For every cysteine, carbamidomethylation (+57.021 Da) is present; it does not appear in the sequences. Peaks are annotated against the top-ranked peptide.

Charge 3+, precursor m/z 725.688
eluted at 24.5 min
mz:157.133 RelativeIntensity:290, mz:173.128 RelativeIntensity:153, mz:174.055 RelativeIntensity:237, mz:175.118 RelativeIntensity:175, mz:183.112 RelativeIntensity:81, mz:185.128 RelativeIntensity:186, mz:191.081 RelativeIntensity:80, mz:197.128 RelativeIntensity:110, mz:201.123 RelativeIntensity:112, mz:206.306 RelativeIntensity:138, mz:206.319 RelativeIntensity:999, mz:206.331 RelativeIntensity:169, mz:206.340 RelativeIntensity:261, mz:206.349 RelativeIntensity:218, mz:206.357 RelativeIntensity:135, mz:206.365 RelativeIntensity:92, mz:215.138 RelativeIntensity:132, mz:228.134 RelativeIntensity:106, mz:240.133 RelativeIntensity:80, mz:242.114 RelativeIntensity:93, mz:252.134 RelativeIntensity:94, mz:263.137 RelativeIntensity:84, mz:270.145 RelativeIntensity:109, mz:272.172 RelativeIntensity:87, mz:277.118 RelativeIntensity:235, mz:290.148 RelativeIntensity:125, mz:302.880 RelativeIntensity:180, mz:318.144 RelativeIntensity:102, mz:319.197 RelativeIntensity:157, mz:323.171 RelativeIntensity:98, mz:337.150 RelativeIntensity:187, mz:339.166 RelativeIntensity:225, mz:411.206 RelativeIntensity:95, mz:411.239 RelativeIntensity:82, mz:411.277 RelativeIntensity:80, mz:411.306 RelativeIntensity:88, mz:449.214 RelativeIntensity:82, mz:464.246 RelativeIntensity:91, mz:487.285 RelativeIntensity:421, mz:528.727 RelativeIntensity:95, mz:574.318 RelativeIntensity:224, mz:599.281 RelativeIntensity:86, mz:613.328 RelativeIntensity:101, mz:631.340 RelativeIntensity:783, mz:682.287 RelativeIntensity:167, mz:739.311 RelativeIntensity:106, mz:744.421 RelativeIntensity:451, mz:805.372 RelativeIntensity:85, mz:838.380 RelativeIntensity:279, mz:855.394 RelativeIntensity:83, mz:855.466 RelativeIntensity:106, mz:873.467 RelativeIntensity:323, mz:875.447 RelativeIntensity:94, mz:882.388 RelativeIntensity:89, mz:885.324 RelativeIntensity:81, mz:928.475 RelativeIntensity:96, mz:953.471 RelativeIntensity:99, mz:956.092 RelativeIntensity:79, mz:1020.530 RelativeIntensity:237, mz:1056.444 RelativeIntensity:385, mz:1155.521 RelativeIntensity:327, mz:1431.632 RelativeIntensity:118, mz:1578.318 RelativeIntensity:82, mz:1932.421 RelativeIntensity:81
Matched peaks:
* 319.197 = y3 +TAK
* 487.285 = y5 +PA
* 574.318 = y6 +S
* 631.340 = y7 +G
* 744.421 = y8 +I
* 873.467 = y9 +E
* 1020.530 = y10 +F
* 682.287 = b7
* 739.311 = b8 +G
* 838.380 = b9 +V
* 1056.444 = b10 +W(diox)
* 528.727 = b10(2+)
* 1155.521 = b11 +V
* 1431.632 = b13 +FE
* 201.123 = y2-17
* 613.328 = y7-18
* 855.466 = y9-18
* 242.114 = GSP internal
* 252.134 = PAT-18 internal
* 270.145 = PAT internal
Peptide call: SSNAGHQGVW(diox)VFEIGSPATAK, probability 90%
Calculated monoisotopic mass: 2174.0392 Da
Bonds covered: 11 of 20
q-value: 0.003
Precursor neutral mass: 2174.042 Da
Order not fixed by the main ion series: S1-Q7, P17-A18, T19-K21

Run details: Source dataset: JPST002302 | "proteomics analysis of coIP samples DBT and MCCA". Material from Mus musculus was analysed. Heart lysates in RIPA buffer immunoprecipitated with anti-DBT, anti-MCCA or IgG on protein G beads; tryptic peptides analysed label-free by nanoLC C18 on Q Exactive HF, positive ESI, data-dependent acquisition. The sample: treatment: anti-MCCA antibody pull-down. Peptides were generated by digestion with trypsin. Frag. method: HCD.